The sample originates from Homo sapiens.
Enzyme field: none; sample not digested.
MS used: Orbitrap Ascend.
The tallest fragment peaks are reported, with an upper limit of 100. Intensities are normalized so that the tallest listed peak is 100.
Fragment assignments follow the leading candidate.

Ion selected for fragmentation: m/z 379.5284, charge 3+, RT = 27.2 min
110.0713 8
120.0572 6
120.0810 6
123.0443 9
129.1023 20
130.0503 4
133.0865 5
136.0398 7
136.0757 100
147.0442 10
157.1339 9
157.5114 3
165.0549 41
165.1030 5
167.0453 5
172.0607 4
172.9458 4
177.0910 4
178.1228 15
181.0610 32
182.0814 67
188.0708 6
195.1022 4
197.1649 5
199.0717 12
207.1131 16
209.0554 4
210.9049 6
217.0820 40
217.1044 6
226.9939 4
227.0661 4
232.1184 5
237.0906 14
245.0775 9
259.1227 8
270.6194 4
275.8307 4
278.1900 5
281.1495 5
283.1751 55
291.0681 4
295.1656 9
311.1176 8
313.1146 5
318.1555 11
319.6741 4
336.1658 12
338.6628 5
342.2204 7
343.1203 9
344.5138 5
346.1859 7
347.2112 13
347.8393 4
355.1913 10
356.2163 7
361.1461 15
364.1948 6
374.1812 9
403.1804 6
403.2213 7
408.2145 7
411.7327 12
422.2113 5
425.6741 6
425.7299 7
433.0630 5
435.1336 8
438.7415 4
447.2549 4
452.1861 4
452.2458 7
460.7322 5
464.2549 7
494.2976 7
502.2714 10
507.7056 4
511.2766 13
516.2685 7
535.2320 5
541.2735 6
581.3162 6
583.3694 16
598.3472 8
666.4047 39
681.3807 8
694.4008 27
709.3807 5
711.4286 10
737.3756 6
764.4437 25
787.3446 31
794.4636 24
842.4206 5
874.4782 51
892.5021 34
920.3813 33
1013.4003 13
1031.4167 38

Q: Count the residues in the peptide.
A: Residue count: 9.

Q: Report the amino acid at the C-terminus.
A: The residue is tyrosine (Y).

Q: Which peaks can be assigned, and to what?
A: y1 at 182.0814, y2 at 295.1656, y4 at 494.2976, y6 at 764.4437, y7 at 892.5021, y8^2+ at 511.2766, b2 at 245.0775, b7 at 842.4206, y8-H2O^2+ at 502.2714, b2-H2O at 227.0661, a2 at 217.0820, immonium Y at 136.0757

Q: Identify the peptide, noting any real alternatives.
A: DEQNRKALY (99%)

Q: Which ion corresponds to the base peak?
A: You are looking at immonium Y at m/z 136.0757, which corresponds to the immonium ion of tyrosine.

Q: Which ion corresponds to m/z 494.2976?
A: Identity of m/z 494.2976: y4 - the last 4 residues (KALY), charge 1+.